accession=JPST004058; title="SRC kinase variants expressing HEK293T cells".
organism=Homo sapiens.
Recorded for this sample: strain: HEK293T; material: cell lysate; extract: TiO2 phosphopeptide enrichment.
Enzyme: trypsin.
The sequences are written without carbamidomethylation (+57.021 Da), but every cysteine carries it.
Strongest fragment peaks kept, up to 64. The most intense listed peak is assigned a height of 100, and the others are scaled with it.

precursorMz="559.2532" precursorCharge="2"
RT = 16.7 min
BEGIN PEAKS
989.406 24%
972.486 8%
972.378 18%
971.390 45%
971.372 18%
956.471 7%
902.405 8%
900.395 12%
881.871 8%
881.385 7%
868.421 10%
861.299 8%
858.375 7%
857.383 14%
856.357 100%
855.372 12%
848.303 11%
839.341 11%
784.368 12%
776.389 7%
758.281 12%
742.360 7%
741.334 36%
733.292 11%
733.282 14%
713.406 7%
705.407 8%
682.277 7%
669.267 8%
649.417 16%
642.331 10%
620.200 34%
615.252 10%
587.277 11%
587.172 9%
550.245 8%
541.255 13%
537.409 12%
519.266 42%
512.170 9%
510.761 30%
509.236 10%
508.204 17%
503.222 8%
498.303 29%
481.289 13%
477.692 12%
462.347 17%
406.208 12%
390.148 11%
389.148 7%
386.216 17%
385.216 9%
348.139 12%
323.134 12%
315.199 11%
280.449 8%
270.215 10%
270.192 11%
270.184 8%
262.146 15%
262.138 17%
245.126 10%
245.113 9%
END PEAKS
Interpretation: LRDLY[Phospho]DDK
Estimated probability: 0.99
Modified residues: phosphorylation on Y5
Chemical formula: C45H73N12O19P
Precursor error: +5.9 ppm
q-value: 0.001
Protein match: Splicing factor 3A subunit 3 (SF3A3, Q12874)
Neutral mass: 1116.492 Da
Stretches of unproven order: L1-R2
Labelled peaks:
245.113 y2-NH3
262.138 y2
270.192 b2
385.216 b3
477.692 b7-NH3²⁺
498.303 b4
550.245 precursor-H2O²⁺
587.172 internal DLY[Phospho]D
620.200 y4
733.282 y5
741.334 b5
839.341 b6-NH3
848.303 y6
856.357 b6
971.390 b7